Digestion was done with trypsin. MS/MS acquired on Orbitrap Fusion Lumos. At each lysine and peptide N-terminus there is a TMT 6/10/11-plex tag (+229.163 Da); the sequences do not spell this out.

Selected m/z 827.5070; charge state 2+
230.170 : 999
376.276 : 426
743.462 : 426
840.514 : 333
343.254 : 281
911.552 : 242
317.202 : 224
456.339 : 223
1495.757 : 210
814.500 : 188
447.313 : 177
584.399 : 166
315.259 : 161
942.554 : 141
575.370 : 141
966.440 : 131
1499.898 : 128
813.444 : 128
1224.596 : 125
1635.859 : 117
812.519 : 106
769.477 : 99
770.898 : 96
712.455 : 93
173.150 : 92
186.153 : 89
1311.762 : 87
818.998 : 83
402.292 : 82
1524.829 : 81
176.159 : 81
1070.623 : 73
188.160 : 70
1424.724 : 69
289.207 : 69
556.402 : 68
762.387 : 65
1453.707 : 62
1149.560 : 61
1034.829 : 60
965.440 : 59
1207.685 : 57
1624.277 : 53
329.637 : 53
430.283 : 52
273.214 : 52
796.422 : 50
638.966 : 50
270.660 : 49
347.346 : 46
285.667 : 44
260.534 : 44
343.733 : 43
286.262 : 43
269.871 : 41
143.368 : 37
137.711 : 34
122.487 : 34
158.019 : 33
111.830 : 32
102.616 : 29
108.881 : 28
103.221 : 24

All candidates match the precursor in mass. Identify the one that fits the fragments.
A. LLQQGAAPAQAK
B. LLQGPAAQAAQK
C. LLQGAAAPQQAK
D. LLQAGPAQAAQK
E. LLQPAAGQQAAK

Answer: A

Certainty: high, 99%
Peaks accounted for:
- 230.170: cleaved tag
- 315.259: a1
- 343.254: b1
- 376.276: y1
- 430.283: y2-NH3
- 447.313: y2
- 456.339: b2
- 556.402: a3
- 575.370: y3
- 584.399: b3
- 712.455: b4
- 743.462: y5
- 769.477: b5
- 812.519: a6
- 814.500: y6
- 818.998: prec-NH3^2
- 840.514: b6
- 911.552: b7
- 942.554: y8
- 1070.623: y9
- 1311.762: y11